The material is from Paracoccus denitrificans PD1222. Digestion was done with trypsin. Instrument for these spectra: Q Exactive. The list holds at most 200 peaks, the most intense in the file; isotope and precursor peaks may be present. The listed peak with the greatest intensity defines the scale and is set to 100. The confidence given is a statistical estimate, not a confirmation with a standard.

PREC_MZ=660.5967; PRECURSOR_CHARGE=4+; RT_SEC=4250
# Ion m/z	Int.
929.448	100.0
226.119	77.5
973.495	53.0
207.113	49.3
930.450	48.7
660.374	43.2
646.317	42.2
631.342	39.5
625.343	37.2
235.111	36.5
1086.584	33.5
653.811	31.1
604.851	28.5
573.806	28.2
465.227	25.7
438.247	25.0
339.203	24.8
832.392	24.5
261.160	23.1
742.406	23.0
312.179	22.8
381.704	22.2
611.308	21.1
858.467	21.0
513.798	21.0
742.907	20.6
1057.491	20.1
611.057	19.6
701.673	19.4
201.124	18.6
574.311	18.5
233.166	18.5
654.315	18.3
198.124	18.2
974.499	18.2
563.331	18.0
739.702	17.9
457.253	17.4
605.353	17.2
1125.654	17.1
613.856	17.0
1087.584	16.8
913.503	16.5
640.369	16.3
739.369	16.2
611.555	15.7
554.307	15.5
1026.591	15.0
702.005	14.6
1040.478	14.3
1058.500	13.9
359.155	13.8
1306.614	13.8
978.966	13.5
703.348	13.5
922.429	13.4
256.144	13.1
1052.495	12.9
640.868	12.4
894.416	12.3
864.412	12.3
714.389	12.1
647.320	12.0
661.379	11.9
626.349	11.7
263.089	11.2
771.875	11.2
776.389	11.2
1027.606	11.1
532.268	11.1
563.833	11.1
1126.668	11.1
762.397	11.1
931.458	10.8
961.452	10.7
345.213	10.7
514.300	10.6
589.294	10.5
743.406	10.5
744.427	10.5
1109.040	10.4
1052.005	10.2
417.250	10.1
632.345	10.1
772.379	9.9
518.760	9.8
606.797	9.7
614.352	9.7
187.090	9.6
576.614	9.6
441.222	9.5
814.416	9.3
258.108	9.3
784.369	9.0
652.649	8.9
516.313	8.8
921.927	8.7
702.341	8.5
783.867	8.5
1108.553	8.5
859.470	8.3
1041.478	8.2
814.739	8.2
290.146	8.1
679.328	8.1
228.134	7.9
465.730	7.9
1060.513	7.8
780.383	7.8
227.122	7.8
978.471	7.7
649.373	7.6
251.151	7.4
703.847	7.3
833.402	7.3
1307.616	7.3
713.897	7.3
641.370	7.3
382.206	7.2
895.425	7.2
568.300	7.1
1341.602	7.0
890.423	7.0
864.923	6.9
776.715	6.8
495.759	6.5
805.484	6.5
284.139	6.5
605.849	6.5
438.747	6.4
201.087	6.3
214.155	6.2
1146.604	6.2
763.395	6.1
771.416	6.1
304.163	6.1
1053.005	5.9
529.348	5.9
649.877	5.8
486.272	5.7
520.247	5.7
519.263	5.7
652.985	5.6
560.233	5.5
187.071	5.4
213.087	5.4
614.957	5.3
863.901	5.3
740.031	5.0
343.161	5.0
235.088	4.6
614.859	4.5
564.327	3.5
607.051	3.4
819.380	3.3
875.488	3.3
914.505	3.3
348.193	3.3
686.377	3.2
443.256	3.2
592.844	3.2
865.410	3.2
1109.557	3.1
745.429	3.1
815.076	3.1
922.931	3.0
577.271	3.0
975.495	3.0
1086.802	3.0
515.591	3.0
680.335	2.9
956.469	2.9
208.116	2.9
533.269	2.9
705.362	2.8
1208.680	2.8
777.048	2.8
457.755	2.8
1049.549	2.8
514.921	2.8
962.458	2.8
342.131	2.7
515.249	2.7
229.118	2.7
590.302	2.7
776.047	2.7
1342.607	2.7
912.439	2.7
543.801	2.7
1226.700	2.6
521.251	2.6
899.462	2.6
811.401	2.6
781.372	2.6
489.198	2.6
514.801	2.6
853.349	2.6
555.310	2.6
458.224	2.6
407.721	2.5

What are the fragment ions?
int(GAV) 228.134 | int(AEG) 258.108 | y2 290.146 | int(TAEG) 359.155 | int(GVQP) 382.206 | b9++ 407.721 | b10++ 457.253 | b10++ isotope 457.755 | y8++ 465.227 | y8++ isotope 465.730 | b11++ 513.798 | b11++ isotope 514.300 | b11++ 2nd isotope 514.801 | y4-NH3 515.249 | y9-H2O++ 520.247 | y4 532.268 | y4 isotope 533.269 | b12++ 563.331 | b12++ isotope 563.833 | y5 589.294 | y5 isotope 590.302 | b13-H2O++ 604.851 | b13-H2O++ isotope 605.353 | b13-H2O++ 2nd isotope 605.849 | b13++ 613.856 | b14-H2O++ 640.369 | b14-H2O++ isotope 640.868 | b14-H2O++ 2nd isotope 641.370 | y6 646.317 | y6 isotope 647.320 | b14++ 649.373 | b14++ isotope 649.877 | b7 686.377 | b15++ 713.897 | b16++ 742.406 | b16++ isotope 742.907 | b16++ 2nd isotope 743.406 | y7 832.392 | y7 isotope 833.402 | b10 913.503 | y8 929.448 | y8 isotope 930.450 | y8 2nd isotope 931.458 | b11 1026.591 | y9-NH3 1040.478 | y9-NH3 isotope 1041.478 | b12 1125.654 | b13-H2O 1208.680 | b13 1226.700

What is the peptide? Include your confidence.
VGGVVHHGAVIVTAEGVQPWGGLEDR [very high]
Probable co-eluting peptide: TVPQIFIDGQHVGGSDDLHALEHR (4+, m/z 661.08): b2 201.124 | y2 312.179 | y3 441.222 | y4 554.307 | y5 625.343 | y6 762.397 | y7 875.488 | b8 914.505 | y12 1306.614